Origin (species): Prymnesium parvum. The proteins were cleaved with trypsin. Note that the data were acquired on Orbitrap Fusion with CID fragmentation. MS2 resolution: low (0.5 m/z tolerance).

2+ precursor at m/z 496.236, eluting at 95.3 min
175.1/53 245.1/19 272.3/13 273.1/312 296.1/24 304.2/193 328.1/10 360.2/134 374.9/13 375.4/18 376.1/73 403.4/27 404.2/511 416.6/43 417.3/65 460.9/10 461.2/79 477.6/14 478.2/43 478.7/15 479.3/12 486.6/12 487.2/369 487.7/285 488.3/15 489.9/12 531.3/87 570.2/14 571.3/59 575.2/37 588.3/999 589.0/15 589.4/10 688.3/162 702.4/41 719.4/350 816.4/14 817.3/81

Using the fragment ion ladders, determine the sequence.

A neutral mass of 990.457 Da follows from the precursor at m/z 496.236 with charge 2+.

We read the y series from the C-terminus, starting from water plus a proton (19.018):
y1 175.1: +156.1 = R
y2 304.2: +129.1 = E
y3 417.3: +113.1 = L/I
y4 531.3: +114.0 = N
y5 588.3: +57.0 = G
y6 719.4: +131.1 = M
From the last y ion to the whole peptide (MH+): 272.1 = a gap, not read here

From the N-terminus, the b series, with one proton (1.007) as its origin:
b? 273.1: +272.1 = a gap, not read here
b? 404.2: +131.1 = M
b? 461.2: +57.0 = G
b? 575.2: +114.0 = N
b? 688.3: +113.1 = L/I
b? 817.3: +129.0 = E
Whole peptide (MH+, less water) minus the last b ion: 156.2 = R

That gives <272.1>MGNLER; these steps do not settle the rest. I and L are not distinguished.

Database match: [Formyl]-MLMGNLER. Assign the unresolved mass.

- [Formyl]-ML: calculated 272.119, observed 272.1
Calculated mass 990.463 Da; observed 990.457 Da.

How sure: 0.90
Marked peaks: 175.1 [y1], 273.1 [b2], 304.2 [y2], 360.2 [y6 2+], 376.1 [a3], 404.2 [b3], 416.6 [y7 2+], 417.3 [y3], 461.2 [b4], 487.2 [precursor-H2O 2+], 531.3 [y4], 571.3 [y5-NH3], 575.2 [b5], 588.3 [y5], 688.3 [b6], 702.4 [y6-NH3], 719.4 [y6], 817.3 [b7]